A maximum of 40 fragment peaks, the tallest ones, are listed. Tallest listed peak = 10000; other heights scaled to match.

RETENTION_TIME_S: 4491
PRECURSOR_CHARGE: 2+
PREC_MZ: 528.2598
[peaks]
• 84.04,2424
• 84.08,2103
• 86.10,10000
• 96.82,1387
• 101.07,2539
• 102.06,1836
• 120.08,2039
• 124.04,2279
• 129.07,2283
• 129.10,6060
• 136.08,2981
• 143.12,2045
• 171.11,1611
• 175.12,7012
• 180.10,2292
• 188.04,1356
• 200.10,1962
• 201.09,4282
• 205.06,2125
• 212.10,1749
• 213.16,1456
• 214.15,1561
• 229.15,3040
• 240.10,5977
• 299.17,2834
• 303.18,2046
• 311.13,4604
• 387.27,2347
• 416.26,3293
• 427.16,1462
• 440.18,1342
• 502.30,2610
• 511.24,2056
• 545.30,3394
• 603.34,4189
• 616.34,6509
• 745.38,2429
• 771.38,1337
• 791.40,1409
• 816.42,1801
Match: (-17.03)-QQAEAELQR, probability 0.99
Elemental formula: C43H70N14O17; Theoretical neutral mass: 1054.5043 Da; Share of listed intensity explained: 54%; Backbone bonds with an ion: 7 of 8; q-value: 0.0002; Observed mass: 1054.505 Da; Residues the ladder does not order: Q1-Q2
What each peak is:
175.12  y1
303.18  y2
416.26  y3
545.30  y4
616.34  y5
745.38  y6
816.42  y7
240.10  b2
311.13  b3
440.18  b4
84.04  a1
212.10  a2
200.10  QA internal
201.09  AE internal
86.10  imm(L/I)
101.07  imm(Q)
102.06  imm(E)

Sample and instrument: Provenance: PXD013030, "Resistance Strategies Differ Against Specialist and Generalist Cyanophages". Protease: trypsin. Acquisition details: instrument Q Exactive, fragmentation HCD.